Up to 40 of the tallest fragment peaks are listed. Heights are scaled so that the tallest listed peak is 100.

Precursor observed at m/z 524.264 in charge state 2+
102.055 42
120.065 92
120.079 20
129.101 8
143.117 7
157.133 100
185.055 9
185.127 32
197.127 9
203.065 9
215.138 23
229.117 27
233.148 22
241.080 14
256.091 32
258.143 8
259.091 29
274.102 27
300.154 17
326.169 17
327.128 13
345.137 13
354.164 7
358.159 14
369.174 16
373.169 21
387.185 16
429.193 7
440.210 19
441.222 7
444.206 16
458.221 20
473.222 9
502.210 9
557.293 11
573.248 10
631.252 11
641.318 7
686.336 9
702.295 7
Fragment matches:
157.13  a2
120.07  y1
102.06  y1-H2O
185.13  b2
256.09  internal DSA-H2O
259.09  internal EE
274.10  internal DSA
229.12  internal ID
215.14  y2-H2O
233.15  y2
373.17  internal DSAV
458.22  b5
440.21  b5-H2O
300.15  b3
387.19  b4
369.17  b4-H2O
358.16  internal VEE
241.08  internal EE-H2O
557.29  b6
185.06  internal DS-H2O
686.34  b7
473.22  y4-H2O
203.07  internal DS
258.14  internal SAV
429.19  internal AVEE
Sequences that fit:
1. AIDSAVEELT [99%]
Modifications: none
Matched intensity: 79%
Backbone bonds with an ion: 8 of 9
From protein: Large ribosomal subunit protein uL5 (rplE, P12877)
Taxon: Bacillus subtilis
Residues the ladder does not order: A1-I2

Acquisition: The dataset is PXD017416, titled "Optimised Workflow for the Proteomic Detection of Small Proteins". The sample was obtained from Bacillus subtilis subsp. subtilis str. 168. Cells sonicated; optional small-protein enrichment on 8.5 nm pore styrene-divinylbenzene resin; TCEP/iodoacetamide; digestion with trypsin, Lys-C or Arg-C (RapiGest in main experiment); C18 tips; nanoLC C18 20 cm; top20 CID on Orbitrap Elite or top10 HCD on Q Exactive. Sample conditions: strain: 168 trp+; material: cells (intracellular proteins); extract: Lys-C digest; method: Q Exactive, HCD. Cleaved with trypsin. Fragmentation = HCD.